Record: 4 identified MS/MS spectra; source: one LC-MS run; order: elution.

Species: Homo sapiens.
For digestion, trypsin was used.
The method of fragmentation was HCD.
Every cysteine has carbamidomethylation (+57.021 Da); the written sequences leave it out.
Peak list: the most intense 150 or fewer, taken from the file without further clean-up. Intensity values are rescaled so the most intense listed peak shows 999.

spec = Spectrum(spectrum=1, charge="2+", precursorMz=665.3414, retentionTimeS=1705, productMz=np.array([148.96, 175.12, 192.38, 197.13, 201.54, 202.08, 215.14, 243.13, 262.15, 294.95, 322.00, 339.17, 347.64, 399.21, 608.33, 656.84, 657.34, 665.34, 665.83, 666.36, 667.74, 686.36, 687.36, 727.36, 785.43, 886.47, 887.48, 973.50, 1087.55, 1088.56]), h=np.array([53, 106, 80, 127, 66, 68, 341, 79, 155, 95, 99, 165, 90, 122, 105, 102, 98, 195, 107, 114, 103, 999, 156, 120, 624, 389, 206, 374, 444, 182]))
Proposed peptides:
- Q[Deamidated]LNSTVSSLHSR, probability 0.98
Molecular formula: C54H92N18O21
Calculated mass: 1328.6684 Da
Bond coverage: 8 of 11
Observed mass: 1328.668 Da
Peak assignments:
- 686.36: y6
- 785.43: y7
- 1087.55: y10
- 886.47: y8
- 973.50: y9
- 215.14: a2
- 887.48: y8 13C
- 665.34: prec^2
- 1088.56: y10 13C
- 339.17: b3-H2O
- 687.36: y6 13C
- 262.15: y2
- 399.21: y3
- 175.12: y1
- 243.13: b2
- 202.08: internal-NS

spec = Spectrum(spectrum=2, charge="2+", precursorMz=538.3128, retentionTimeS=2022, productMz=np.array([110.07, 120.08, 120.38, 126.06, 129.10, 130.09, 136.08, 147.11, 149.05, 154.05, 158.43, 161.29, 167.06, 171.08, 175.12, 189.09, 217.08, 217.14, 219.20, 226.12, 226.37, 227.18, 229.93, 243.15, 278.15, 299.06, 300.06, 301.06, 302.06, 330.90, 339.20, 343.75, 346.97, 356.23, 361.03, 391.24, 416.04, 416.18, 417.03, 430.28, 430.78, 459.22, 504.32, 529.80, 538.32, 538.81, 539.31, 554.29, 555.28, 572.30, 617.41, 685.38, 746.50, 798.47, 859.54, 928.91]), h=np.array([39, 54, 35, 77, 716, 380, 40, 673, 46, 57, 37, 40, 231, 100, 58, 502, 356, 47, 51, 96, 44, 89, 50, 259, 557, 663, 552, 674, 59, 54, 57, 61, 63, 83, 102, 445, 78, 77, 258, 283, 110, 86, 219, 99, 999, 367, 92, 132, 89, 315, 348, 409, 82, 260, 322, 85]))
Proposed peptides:
- SENKLILMK, probability 0.99
Molecular formula: C47H86N12O14S
Calculated mass: 1074.6107 Da
Bond coverage: 6 of 8
Observed mass: 1074.611 Da
Peak assignments:
- 538.32: prec^2
- 129.10: y1-H2O
- 147.11: y1
- 278.15: y2
- 189.09: a2
- 391.24: y3
- 685.38: b6
- 130.09: y1-NH3
- 538.81: prec^2 13C
- 217.08: b2
- 617.41: y5
- 859.54: y7
- 572.30: b5
- 430.28: y7^2
- 798.47: b7
- 243.15: internal-NK
- 504.32: y4
- 554.29: b5-H2O
- 430.78: y7^2 13C
- 529.80: prec-NH3^2
- 539.31: prec^2 13C2
- 555.28: b5-NH3
- 227.18: internal-LI
- 459.22: b4
- 356.23: internal-NKL

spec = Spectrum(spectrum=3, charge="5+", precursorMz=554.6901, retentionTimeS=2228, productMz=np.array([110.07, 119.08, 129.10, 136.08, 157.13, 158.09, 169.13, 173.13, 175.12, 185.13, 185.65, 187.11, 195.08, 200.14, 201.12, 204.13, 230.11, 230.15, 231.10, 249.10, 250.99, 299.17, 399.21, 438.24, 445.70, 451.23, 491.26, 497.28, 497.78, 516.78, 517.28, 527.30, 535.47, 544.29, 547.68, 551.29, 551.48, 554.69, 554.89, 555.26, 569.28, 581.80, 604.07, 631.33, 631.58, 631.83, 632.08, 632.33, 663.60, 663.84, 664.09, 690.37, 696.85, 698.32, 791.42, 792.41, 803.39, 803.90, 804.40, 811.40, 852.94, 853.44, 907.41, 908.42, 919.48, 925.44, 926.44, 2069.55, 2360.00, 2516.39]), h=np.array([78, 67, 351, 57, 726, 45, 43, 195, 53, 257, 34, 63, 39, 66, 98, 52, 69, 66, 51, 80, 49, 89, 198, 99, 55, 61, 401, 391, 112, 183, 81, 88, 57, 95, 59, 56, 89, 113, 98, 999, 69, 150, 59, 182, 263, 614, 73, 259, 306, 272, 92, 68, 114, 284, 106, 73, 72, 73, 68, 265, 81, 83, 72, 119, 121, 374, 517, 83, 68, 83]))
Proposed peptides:
- TQQHLEVTKVDVETELQTYKHSR, probability 0.99
Molecular formula: C119H193N35O41
Calculated mass: 2768.4093 Da
Bond coverage: 11 of 22
Observed mass: 2768.414 Da
Peak assignments:
- 631.83: y10^2
- 632.33: y10^2 13C
- 399.21: y3
- 516.78: y8^2
- 631.33: b11-H2O^2
- 919.48: y7
- 554.69: prec^5
- 791.42: y6
- 554.89: prec^5 13C
- 527.30: y4
- 853.44: y14^2 13C
- 852.94: y14^2
- 517.28: y8^2 13C
- 110.07: immonium H
- 792.41: y6 13C
- 803.39: y13^2
- 230.11: b2
- 690.37: y5
- 451.23: y7-H2O^2
- 136.08: immonium Y
- 551.29: prec-NH3^5
- 175.12: y1
- 158.09: y1-NH3

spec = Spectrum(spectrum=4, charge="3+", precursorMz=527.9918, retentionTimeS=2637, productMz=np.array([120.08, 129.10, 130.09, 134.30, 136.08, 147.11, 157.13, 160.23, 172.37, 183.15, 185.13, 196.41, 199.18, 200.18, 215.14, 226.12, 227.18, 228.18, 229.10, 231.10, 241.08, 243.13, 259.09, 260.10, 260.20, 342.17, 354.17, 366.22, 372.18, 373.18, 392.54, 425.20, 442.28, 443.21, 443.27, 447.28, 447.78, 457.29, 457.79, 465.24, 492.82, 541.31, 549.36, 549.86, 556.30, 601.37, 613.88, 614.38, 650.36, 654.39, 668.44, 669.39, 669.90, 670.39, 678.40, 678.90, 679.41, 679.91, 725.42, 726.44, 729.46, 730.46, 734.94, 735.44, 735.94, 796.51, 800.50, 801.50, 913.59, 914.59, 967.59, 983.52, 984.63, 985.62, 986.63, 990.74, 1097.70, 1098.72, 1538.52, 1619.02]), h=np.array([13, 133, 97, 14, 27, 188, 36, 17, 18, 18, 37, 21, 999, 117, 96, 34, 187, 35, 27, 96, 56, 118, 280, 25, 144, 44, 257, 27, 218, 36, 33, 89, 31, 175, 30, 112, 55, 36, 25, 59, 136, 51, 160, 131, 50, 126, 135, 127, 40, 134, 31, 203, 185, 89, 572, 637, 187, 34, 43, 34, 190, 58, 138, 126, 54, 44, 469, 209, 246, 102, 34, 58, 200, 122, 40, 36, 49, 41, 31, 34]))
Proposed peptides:
- LIEELAIAKNNIIK, probability 0.99
Molecular formula: C72H128N18O21
Calculated mass: 1580.9501 Da
Bond coverage: 11 of 13
Observed mass: 1580.954 Da
Peak assignments:
- 199.18: a2
- 678.90: y12^2 13C
- 678.40: y12^2
- 800.50: y7
- 259.09: internal-EE
- 354.17: internal-IEE-H2O
- 913.59: y8
- 372.18: internal-IEE
- 801.50: y7 13C
- 669.39: b6
- 984.63: y9
- 729.46: y6
- 147.11: y1
- 679.41: y12^2 13C2
- 227.18: b2
- 669.90: y12-NH3^2
- 443.21: internal-EELA
- 549.36: y10^2
- 260.20: y2
- 734.94: y13^2
- 492.82: y9^2
- 613.88: y11^2
- 129.10: y1-H2O
- 549.86: y10^2 13C
- 614.38: y11^2 13C
- 735.44: y13^2 13C
- 601.37: y5
- 243.13: internal-IE
- 200.18: a2 13C
- 914.59: y8 13C
- 130.09: y1-NH3
- 215.14: internal-IE-CO
- 231.10: internal-EE-CO
- 670.39: b6 13C
- 730.46: y6 13C
- 241.08: internal-EE-H2O
- 735.94: y13^2 13C2
- 1097.70: y10
- 185.13: internal-LA
- 373.18: internal-IEE 13C
- 457.29: y8^2
- 157.13: internal-LA-CO
- 228.18: b2 13C
- 679.91: y12^2 13C3
- 967.59: y9-NH3
- 726.44: y13-NH3^2
- 229.10: internal-NN
- 260.10: internal-EE 13C
- 457.79: y8^2 13C